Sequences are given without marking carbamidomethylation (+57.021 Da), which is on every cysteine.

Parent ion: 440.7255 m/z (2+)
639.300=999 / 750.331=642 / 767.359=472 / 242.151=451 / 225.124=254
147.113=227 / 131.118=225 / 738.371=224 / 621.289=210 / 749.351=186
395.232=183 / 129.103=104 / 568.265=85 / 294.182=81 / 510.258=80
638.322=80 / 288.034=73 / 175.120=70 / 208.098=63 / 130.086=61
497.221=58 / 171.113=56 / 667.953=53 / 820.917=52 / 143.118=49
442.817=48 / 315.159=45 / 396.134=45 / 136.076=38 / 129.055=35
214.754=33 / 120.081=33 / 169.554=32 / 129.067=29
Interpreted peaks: 147.11 -> y1 +K, 294.18 -> y2 +F, 395.23 -> y3 +T, 510.26 -> y4 +N[+0.9840], 639.30 -> y5 +E, 767.36 -> y6 +Q, 242.15 -> b2 +IQ, 129.10 -> y1-H2O, 130.09 -> y1-NH3, 621.29 -> y5-H2O, 749.35 -> y6-H2O, 750.33 -> y6-NH3, 225.12 -> b2-NH3, 120.08 -> imm F
Sequence: IQEN[+0.9840]TFK
Estimated confidence: confident, 99%
Close rivals: -
Modified residues: deamidation on N4; Elemental formula: C39H61N9O14; Calculated monoisotopic mass: 879.4338 Da; Source protein: Macrophage scavenger receptor types I and II (MSR1, P21757); Organism: Homo sapiens; Observed mass: 879.436 Da

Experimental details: The material is from Homo sapiens. The proteins underwent trypsin digestion. The method of fragmentation was HCD.